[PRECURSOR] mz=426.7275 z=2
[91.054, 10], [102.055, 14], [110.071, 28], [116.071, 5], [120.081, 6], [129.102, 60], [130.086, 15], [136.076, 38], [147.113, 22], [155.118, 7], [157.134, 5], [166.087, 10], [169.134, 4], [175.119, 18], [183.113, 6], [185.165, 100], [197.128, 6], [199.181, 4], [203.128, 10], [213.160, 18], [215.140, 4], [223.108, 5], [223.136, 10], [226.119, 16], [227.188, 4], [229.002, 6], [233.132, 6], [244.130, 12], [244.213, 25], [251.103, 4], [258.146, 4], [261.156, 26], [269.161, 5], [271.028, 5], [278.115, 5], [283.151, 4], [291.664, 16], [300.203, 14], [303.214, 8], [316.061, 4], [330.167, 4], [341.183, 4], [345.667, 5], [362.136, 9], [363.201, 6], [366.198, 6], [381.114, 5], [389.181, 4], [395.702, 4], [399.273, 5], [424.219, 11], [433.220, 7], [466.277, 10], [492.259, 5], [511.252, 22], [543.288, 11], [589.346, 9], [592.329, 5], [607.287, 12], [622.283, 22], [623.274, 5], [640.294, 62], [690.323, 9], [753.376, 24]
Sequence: VIESYNK [0.99]
Modified residues: none
Formula: C38H61N9O13
Monoisotopic mass: 851.4389 Da
Precursor mass error: +1.8 ppm
Share of listed intensity explained: 56%
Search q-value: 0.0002
Protein: FPL domain-containing protein (EHI_069620, C4LWP9)
Position in protein: 497-503
Species: Entamoeba histolytica
Order not shown by the fragments: none
Peaks accounted for: 185.17 [a2], 640.29 [y5], 129.10 [y1-H2O], 136.08 [immonium Y], 261.16 [y2], 753.38 [y6], 511.25 [y4], 147.11 [y1], 622.28 [y5-H2O], 213.16 [b2], 130.09 [y1-NH3], 102.06 [immonium E], 244.13 [y2-NH3], 424.22 [y3], 278.12 [YN internal], 223.11 [SY-CO internal], 330.17 [IES internal], 251.10 [SY internal]

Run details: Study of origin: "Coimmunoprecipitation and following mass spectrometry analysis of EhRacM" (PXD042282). Organism(s): Entamoeba histolytica HM-1:IMSS. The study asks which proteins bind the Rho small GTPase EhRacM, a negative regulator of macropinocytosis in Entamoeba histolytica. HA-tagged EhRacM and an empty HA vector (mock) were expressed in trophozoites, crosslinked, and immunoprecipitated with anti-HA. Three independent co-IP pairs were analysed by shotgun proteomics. Recorded for this sample: strain: HM-1:IMSS; material: trophozoites; genotype: empty vector (pEhEx-HA mock); treatment: DSP crosslinking; medium: BIS medium; extract: anti-HA co-immunoprecipitation eluate. Digestion enzyme: trypsin. For these measurements the instrument was Orbitrap Fusion Lumos.